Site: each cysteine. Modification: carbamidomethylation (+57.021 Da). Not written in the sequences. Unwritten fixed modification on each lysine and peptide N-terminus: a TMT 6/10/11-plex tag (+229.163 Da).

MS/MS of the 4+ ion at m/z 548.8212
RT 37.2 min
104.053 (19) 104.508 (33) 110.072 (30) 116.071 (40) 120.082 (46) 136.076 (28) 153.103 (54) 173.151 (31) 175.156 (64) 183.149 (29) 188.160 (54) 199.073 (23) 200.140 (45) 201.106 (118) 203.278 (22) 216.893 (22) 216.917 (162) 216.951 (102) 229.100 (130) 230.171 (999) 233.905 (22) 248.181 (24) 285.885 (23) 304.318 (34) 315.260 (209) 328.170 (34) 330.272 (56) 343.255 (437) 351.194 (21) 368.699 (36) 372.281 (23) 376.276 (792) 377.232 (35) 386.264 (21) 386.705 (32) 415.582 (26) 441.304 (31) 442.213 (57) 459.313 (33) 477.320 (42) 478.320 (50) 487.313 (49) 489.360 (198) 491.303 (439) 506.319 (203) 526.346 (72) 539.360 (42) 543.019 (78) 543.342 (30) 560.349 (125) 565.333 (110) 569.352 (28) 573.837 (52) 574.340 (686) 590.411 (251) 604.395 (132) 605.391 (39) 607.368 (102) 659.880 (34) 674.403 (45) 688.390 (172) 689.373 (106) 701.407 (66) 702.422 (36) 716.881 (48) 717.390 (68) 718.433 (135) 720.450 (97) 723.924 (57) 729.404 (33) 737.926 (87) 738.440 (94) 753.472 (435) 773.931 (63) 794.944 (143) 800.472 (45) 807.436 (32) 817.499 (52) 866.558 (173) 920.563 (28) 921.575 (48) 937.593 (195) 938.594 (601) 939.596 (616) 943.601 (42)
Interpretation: GLSSDTKPMVNLDK
Certainty: 0.98
PTMs: only the fixed ones; Chemical formula: C87[13C]12H169N20[15N]3O29S; Monoisotopic mass: 2191.2491 Da; Precursor mass error: +3.0 ppm; Share of listed intensity explained: 41%; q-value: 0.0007; Measured neutral mass: 2191.256 Da; Stretches of unproven order: G1-S3, T6-M9
Ions assigned: 104.05 imm(M), 230.17 whole tag, 328.17 internal PMV, 372.28 a2+, 376.28 y1+, 442.21 internal PMVN, 459.31 a3+, 487.31 b3+, 491.30 y2+, 565.33 b7-H2O++, 574.34 b4+, 604.40 y3+, 688.39 b9++, 689.37 b5+, 701.41 y4-NH3+, 718.43 y4+, 729.40 b10-NH3++, 737.93 b10++, 794.94 b11++, 800.47 y5-NH3+, 817.50 y5+

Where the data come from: Source species: Rattus norvegicus. Recorded for this sample: material: adenohypophysis; multiplexed conditions: negative control and GnRH (gonadorelin) treated. Digest: trypsin. Instrument and fragmentation method: Q Exactive HF, HCD.